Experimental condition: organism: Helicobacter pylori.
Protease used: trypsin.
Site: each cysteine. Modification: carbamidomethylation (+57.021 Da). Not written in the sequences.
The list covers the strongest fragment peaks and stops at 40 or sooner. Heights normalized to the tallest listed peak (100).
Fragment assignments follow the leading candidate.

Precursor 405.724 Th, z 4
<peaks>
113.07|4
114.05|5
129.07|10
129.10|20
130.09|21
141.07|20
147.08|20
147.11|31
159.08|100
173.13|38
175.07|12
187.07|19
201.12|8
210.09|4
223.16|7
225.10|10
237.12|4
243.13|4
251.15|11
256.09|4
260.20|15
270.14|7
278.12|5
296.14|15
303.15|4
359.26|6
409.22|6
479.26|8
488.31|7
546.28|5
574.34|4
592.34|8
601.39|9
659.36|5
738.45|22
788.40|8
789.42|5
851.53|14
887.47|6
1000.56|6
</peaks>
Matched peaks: 129.10: y1-H2O | 130.09: y1-NH3 | 147.08: int(SS-CO) | 147.11: y1 | 159.08: a2 | 173.13: int(SI-CO) | 175.07: int(SS) | 187.07: b2 | 201.12: int(SI) | 223.16: int(HI-CO) | 225.10: int(SH) | 243.13: int(LE) | 251.15: int(HI) | 256.09: b3-H2O | 260.20: y2 | 278.12: int(ASH-H2O) | 296.14: int(ASH) | 359.26: y3 | 409.22: int(IASH) | 479.26: int(HLEV) | 488.31: y4 | 601.39: y5 | 738.45: y6 | 851.53: y7
Suggested sequence: DASSIASHIHLEVIK, near certain, 99%
Modifications: none | Chemical formula: C71H118N20O23 | Theoretical neutral mass: 1618.8679 Da | Protein's organism: Helicobacter pylori